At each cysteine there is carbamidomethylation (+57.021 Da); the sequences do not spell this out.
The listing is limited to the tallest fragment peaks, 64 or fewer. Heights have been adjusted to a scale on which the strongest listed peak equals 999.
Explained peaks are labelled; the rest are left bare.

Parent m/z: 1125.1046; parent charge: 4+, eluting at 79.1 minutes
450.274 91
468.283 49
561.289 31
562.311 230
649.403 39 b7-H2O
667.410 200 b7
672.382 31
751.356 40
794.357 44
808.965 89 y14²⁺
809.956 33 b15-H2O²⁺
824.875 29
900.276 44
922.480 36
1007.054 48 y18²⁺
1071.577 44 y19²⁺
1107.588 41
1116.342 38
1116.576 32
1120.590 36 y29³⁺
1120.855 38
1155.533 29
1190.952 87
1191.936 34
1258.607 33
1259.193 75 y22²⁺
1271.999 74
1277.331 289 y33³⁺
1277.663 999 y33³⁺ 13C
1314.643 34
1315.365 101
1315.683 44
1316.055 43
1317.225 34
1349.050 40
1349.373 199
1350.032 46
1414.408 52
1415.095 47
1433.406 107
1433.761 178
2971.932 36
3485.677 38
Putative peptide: AKGPVTIPYPLFQSHVEDLYVEGLPEGIPFRRPSTYGIPR via the M+1 peak [uncertain]

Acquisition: Material from Homo sapiens was analysed. Recorded for this sample: strain: U2OS; treatment: hydroxyurea; time: 2 h; extract: His10-SUMO-2 conjugate purification (denaturing). Digested with trypsin. MS/MS fragmentation: HCD.